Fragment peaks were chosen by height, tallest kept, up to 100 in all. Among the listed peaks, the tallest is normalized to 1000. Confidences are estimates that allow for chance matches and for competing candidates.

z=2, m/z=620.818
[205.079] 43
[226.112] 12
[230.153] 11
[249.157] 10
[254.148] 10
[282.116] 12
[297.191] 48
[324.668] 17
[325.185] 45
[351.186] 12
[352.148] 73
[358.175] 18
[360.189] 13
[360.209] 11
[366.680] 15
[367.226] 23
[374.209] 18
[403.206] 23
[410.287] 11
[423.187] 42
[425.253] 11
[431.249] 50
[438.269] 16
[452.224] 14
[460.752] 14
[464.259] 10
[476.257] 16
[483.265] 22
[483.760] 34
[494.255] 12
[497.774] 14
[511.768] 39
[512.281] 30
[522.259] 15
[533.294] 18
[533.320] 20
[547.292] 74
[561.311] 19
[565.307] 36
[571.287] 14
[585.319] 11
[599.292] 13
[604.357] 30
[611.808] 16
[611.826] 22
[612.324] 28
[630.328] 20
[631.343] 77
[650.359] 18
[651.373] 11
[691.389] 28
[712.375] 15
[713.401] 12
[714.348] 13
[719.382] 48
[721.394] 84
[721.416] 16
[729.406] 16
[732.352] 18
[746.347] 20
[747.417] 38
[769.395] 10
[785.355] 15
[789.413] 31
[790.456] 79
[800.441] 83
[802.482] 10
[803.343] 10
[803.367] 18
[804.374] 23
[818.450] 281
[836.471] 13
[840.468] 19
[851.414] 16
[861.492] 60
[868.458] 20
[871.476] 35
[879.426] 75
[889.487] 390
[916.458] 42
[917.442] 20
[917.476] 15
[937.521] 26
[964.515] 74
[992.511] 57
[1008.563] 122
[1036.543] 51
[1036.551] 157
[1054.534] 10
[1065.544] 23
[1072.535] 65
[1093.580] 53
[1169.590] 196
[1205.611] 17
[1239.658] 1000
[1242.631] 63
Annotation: 205.079 is y2, 254.148 is int. PGV, 282.116 is int. GHS, 297.191 is a4, 325.185 is b4, 351.186 is b8-H2O++, 352.148 is y3, 360.189 is b8++, 423.187 is y4, 438.269 is b5, 522.259 is y5, 547.292 is b12++, 561.311 is int. PGVLGH, 611.808 is parent-H2O++, 691.389 is a8, 719.382 is b8, 746.347 is y7, 785.355 is y8-H2O, 790.456 is a9, 800.441 is b9-H2O, 803.367 is y8, 818.450 is b9, 861.492 is a10, 871.476 is b10-H2O, 889.487 is b10, 916.458 is y9, 1008.563 is a11, 1036.551 is b11, 1054.534 is y11-H2O, 1072.535 is y11, 1093.580 is b12, 1169.590 is y12
Interpretation: APGVLGHSVAFGE
Confidence: very high
Could also be: none found
Mods: none; Chemical formula: C56H85N15O17; Cleavages seen: 10 of 12; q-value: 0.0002; From protein: NADH-quinone oxidoreductase subunit C (nuoC, Q9A6X2); Protein positions: 16-28; Protein's organism: Caulobacter vibrioides; Cleavage: one end was not made by the enzyme; Residues the ladder does not order: G3-V4, H7-S8

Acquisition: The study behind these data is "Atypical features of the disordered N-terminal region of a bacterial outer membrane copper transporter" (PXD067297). This one is from Caulobacter vibrioides NA1000. Recorded for this sample: strain: NA1000; medium: PYE. The protease used was trypsin. Mass spectrometer used: timsTOF Pro.